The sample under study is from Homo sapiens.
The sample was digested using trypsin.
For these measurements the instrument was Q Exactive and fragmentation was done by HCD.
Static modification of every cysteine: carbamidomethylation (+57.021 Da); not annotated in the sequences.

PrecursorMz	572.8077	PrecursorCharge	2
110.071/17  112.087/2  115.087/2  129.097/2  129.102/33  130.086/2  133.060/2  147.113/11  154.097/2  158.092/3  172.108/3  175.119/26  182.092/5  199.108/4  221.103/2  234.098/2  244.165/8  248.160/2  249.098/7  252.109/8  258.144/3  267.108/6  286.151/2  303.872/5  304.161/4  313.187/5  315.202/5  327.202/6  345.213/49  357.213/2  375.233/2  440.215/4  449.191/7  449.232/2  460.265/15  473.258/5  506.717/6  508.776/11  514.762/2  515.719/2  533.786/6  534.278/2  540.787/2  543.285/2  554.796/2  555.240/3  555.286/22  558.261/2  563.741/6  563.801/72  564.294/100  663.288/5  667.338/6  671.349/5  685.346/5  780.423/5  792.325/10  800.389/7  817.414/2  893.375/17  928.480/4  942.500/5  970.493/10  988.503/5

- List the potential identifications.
  QAKELDRER, very high

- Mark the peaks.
  y1 = 175.12; y2 = 304.16; y3 = 460.27; y6 = 817.41; y7(2+) = 473.26; y8(2+) = 508.78; b6 = 685.35; b8 = 970.49; y1-NH3 = 158.09; y2-H2O = 286.15; y4-NH3 = 558.26; y5-NH3 = 671.35; y6-NH3 = 800.39; y7-NH3 = 928.48; b2-H2O = 182.09; b4-NH3 = 440.22; b6-H2O = 667.34; a2 = 172.11; a8 = 942.50; precursor-H2O(2+) = 563.80; precursor-NH3(2+) = 564.29; internal KE = 258.14; imm(R-NH3) = 112.09

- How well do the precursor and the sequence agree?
  The computed m/z is 572.8071; the error is therefore +1.1 ppm.